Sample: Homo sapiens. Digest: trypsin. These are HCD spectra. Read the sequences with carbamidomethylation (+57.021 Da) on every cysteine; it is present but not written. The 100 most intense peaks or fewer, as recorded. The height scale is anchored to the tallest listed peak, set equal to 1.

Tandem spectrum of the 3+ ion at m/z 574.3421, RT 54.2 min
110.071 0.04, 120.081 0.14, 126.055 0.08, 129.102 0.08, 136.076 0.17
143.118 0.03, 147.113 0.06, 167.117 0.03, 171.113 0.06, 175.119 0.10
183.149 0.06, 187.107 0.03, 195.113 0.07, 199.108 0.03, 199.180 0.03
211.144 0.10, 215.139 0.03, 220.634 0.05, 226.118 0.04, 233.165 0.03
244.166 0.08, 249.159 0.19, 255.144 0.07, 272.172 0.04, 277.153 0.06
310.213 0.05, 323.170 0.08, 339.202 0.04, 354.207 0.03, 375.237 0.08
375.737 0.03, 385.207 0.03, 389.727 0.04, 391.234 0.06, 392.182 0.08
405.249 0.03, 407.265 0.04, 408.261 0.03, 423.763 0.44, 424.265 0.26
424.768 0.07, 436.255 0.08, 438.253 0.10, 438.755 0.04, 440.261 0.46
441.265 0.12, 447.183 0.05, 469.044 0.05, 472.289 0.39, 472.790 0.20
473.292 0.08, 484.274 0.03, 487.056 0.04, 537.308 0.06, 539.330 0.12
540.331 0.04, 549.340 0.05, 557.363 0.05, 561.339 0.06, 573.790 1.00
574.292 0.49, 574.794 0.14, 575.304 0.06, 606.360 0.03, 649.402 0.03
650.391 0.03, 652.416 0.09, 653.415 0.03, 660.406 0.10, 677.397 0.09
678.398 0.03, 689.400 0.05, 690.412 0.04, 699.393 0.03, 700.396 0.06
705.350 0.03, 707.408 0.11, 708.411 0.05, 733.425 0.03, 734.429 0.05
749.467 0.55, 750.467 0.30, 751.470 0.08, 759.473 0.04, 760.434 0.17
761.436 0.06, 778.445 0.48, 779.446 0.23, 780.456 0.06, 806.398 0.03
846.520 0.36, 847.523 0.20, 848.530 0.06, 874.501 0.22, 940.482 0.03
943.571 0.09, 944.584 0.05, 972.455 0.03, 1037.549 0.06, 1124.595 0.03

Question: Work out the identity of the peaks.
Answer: 175.119 y1 +R; 272.172 y2 +P; 440.261 y4 +PA; 220.634 y4²⁺; 539.330 y5 +V; 652.416 y6 +L; 749.467 y7 +P; 375.237 y7²⁺; 846.520 y8 +P; 423.763 y8²⁺; 943.571 y9 +P; 472.289 y9²⁺; 649.402 y13²⁺; 199.108 b2 +TP; 537.308 b6; 650.391 b7 +L; 707.408 b8 +G; 778.445 b9 +A; 255.144 y2-NH3; 689.400 b8-H2O; 760.434 b9-H2O; 171.113 a2; 167.117 internal PP-CO; 183.149 internal PL-CO; 195.113 internal PP; 211.144 internal PL; 226.118 internal PGA; 310.213 internal PLV; 323.170 internal PPGA; 339.202 internal PGAL; 405.249 internal PPPL; 407.265 internal PPLV; 436.255 internal PPGAL; 549.340 internal PPGALL; 375.737 y7²⁺ iso1; 424.265 y8²⁺ iso1; 424.768 y8²⁺ iso2; 441.265 y4 iso1; 472.790 y9²⁺ iso1; 473.292 y9²⁺ iso2; 540.331 y5 iso1; 653.415 y6 iso1; 708.411 b8 iso1; 750.467 y7 iso1; 751.470 y7 iso2; 761.436 b9-H2O iso1; 779.446 b9 iso1; 847.523 y8 iso1; 848.530 y8 iso2

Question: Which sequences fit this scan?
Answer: TPPGALLGAPPPLVPAPR
Probability correct: 99%

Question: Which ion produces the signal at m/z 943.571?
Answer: For m/z 943.571, the assignment is y9: the last 9 residues (PPPLVPAPR), charge 1+.

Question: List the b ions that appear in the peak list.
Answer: b2, b6, b7, b8 and b9.

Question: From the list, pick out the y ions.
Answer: y1, y2, y4, y5, y6, y7, y8, y9 and y13.